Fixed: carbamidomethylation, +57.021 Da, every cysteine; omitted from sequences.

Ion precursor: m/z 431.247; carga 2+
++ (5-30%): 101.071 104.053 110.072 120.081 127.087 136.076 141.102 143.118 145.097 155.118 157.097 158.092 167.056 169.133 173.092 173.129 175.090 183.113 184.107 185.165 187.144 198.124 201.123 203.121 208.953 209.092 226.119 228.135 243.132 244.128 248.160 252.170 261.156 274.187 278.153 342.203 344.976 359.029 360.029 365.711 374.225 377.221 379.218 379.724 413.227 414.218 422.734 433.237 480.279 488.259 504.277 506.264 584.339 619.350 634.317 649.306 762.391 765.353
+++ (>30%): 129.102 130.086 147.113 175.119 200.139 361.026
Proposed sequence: NKLEVMK (prob. 0.99)
Calculated mass: 860.4790 Da | Matched intensity: 35% | Species: Chlamydomonas reinhardtii | Observed mass: 860.479 Da | Stretches of unproven order: none
Peak labels:
104.053	immonium M
129.102	y1-H2O
130.086	y1-NH3
147.113	y1
226.119	b2-NH3
278.153	y2
342.203	int(LEV)
365.711	y6-NH3 2+
374.225	y6 2+
377.221	y3
422.734	precursor-NH3 2+
506.264	y4
584.339	b5
619.350	y5

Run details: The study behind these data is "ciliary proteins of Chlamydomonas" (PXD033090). Species of origin: Chlamydomonas reinhardtii. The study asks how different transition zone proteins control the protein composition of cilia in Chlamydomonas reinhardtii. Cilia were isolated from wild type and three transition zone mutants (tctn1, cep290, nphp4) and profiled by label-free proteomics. Cilia isolated by pH shock deciliation and sucrose gradient; RIPA lysis, acetone precipitation, reduction/alkylation, trypsin digestion in SDC; nano-LC C18 (EASY-nLC1200) on Q Exactive HF-X, DDA top 20 HCD; label-free quantification. The sample: strain: 21gr (CC-1690, mt+); genotype: wild type; material: cilia. The digest was prepared with trypsin. The method of fragmentation was HCD.